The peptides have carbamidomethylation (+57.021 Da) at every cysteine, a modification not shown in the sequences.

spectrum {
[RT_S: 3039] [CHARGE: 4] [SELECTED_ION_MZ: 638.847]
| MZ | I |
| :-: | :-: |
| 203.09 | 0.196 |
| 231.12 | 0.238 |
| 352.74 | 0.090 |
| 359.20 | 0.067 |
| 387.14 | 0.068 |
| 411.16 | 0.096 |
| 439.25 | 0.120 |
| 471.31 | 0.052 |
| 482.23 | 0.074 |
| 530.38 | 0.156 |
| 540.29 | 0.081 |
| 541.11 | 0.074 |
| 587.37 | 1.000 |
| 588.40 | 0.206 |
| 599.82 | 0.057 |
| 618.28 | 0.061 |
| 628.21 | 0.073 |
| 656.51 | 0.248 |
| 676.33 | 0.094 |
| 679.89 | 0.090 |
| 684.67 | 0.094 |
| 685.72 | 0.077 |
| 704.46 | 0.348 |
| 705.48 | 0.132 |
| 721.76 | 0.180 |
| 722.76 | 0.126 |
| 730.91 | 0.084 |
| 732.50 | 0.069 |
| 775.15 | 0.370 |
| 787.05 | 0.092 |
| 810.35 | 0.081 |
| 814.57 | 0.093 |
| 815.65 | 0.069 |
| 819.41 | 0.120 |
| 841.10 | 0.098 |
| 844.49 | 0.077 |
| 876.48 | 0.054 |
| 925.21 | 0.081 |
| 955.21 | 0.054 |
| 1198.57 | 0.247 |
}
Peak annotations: 704.46 is y(6), 352.74 is y(6) 2+, 819.41 is y(7), 775.15 is y(21) 3+, 231.12 is b(2), 387.14 is b(4), 628.21 is b(12) 2+, 925.21 is b(17) 2+, 482.23 is b(5)-H2O, 203.09 is a(2), 359.20 is a(4), 705.48 is y(6) 13C
Best hit: TEGVIPSKELSIKHDVDPFDVVK
Probability: 0.90
Lower-ranked matches: -
Modifications: none
Formula: C115H186N28O37
Calculated monoisotopic mass: 2551.3534 Da
Cleavages seen: 5 of 22
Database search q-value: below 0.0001
Protein: Small ribosomal subunit protein bS1 (rpsA, U1GH13)
Position in protein: 77-99
Order taken from the database: T1-E2, G3-V4, I5-I12, K13-V16, P18-K23

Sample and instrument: The sample comes from Cutibacterium granulosum DSM 20700. The protease used was trypsin. These are CID spectra acquired on Orbitrap Fusion Lumos. MS2 resolution: low (0.5 m/z tolerance).